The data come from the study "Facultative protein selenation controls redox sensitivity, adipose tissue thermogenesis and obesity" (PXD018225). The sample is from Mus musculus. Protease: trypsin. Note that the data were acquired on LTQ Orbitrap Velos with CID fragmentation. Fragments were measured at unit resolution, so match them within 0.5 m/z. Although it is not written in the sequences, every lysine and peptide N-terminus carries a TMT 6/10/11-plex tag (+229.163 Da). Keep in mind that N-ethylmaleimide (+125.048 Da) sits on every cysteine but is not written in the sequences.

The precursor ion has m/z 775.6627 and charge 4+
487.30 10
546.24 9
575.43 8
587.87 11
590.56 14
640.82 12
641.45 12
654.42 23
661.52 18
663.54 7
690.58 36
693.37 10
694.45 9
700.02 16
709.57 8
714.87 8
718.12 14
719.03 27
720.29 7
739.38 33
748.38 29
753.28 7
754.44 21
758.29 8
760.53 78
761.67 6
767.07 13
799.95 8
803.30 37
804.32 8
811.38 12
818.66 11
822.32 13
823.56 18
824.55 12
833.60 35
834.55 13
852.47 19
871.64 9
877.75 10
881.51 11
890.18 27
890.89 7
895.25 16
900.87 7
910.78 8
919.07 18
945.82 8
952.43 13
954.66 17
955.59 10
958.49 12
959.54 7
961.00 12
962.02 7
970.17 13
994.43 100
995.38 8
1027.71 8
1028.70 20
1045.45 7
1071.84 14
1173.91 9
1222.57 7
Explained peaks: 487.30: b2; 546.24: y5; 590.56: y8 2+; 641.45: b4; 654.42: y9 2+; 693.37: y6; 718.12: b11 2+; 754.44: b5; 811.38: b6; 822.32: y7; 833.60: y12 2+; 890.18: y13 2+; 954.66: y14 2+; 958.49: b7; 959.54: b7 isotope; 961.00: b15 2+; 1045.45: b8; 1071.84: y16 2+; 1173.91: y18 2+
Plausible peptides:
  QEPGLGFSFELTEQQKEFQATAR [near certain, 99%]
Theoretical neutral mass: 3098.6079 Da
Bonds covered: 14 of 22
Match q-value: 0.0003
From protein: Medium-chain specific acyl-CoA dehydrogenase, mitochondrial (Acadm, P45952)
Organism: Mus musculus
Measured neutral mass: 3098.622 Da
Residues whose order the peaks leave open: Q1-E2, P3-G4, T12-Q14, Q19-R23